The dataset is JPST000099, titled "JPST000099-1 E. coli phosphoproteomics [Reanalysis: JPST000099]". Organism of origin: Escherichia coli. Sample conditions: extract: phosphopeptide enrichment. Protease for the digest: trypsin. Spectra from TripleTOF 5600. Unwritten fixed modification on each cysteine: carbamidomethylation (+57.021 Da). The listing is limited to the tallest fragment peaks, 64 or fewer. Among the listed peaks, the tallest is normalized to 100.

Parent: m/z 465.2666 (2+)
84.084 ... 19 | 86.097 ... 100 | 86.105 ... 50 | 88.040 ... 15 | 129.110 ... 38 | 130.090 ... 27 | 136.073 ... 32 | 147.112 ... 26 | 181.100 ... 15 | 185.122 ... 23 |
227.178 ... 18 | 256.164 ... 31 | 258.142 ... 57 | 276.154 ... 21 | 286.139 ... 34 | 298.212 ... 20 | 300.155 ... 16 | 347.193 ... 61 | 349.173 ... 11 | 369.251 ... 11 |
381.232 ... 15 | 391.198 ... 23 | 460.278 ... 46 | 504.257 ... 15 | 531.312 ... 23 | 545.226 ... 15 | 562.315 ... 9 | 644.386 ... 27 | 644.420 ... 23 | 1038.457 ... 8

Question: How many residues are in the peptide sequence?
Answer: Length: 9 residues.

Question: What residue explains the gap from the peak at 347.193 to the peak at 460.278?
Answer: The gap is 113.085, which matches leucine or isoleucine (L/I), residue mass 113.084.

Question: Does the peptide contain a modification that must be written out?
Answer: No.

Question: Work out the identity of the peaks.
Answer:
y1 +K 147.11
y2 +E 276.15
y3 +A 347.19
y4 +I 460.28
y5 +A 531.31
y6 +L 644.39
b3 +DGL 286.14
a1 88.04
a3 258.14
AIA internal 256.16
LLA internal 298.21
LAIA internal 369.25
imm(L/I) 86.10

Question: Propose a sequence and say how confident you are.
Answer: DGLLAIAEK 99%

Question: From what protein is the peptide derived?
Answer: 4-aminobutyrate aminotransferase GabT (gabT, P22256), residues 333 to 341.

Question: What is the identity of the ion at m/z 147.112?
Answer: That's y1 at m/z 147.112, in other words the last residue (K), charge 1+.